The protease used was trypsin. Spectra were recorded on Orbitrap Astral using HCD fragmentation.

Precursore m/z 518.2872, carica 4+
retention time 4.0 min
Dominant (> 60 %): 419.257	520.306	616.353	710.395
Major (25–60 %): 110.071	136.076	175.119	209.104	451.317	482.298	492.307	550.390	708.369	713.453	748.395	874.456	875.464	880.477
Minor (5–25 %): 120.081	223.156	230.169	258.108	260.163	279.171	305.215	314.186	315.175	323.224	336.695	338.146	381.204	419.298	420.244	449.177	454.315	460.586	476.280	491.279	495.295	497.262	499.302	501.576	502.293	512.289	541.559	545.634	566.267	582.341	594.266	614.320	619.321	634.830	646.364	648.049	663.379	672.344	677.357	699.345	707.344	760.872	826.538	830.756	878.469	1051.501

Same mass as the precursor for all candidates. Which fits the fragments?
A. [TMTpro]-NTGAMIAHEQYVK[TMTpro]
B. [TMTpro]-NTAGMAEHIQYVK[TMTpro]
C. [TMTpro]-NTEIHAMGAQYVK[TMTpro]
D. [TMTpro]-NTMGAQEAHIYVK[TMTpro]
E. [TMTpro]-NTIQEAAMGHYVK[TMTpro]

D; [TMTpro]-NTMGAQEAHIYVK[TMTpro].

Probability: 99%
Peak labels:
  110.071 imm H
  136.076 imm Y
  209.104 internal AH
  258.108 internal QE
  305.215 intact tag
  338.146 internal EAH
  419.257 b1
  451.317 y1
  482.298 y5++
  492.307 a2
  502.293 b2-H2O
  520.306 b2
  550.390 y2
  582.341 y7++
  646.364 y8++
  708.369 b4
  710.395 y10++
  713.453 y3
  760.872 b11++
  826.538 y4